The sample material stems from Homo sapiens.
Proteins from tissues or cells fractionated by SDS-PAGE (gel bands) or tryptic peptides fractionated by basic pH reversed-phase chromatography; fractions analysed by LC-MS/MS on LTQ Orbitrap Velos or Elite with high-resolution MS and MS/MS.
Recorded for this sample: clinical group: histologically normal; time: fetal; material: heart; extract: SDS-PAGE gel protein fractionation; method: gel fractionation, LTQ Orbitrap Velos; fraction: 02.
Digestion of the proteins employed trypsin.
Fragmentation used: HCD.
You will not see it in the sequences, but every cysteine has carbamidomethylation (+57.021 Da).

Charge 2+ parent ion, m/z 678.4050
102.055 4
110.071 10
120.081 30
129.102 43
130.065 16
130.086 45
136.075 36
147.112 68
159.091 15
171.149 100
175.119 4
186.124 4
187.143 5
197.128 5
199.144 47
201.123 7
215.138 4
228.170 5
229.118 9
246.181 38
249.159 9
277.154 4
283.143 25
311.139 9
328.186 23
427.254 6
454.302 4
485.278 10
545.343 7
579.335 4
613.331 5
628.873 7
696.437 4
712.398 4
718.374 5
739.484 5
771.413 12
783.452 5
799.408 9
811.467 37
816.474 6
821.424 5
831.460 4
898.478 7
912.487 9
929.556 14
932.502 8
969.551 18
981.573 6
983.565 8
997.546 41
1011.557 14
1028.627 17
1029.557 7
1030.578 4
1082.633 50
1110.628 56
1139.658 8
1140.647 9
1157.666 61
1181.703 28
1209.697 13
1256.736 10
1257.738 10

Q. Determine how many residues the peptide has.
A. 11 amino acid residues.

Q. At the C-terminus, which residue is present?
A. Lysine, i.e. K.

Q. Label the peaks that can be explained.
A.
y1	147.112
y2	246.181
y4	545.343
y6	816.474
y7	929.556
y8	1028.627
y9	1157.666
y9^2+	579.335
y10	1256.736
y10^2+	628.873
b2	199.144
b3	328.186
b4	427.254
b6	696.437
b7	811.467
b8	997.546
b9	1110.628
b10	1209.697
y1-H2O	129.102
y1-NH3	130.086
y2-H2O	228.170
y9-H2O	1139.658
y9-NH3	1140.647
a2	171.149
a8	969.551
a9	1082.633
a10	1181.703
int(VE-CO)	201.123
int(VE)	229.118
immonium E	102.055
immonium W	159.091
y10 isotope	1257.738

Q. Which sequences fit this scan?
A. VVEVIRDWLVK - 0.99

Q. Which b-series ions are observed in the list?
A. b2, b3, b4, b6, b7, b8, b9 and b10.

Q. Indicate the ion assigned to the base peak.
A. At m/z 171.149 the ion is a2, which denotes the first 2 residues (VV), charge 1+, minus CO.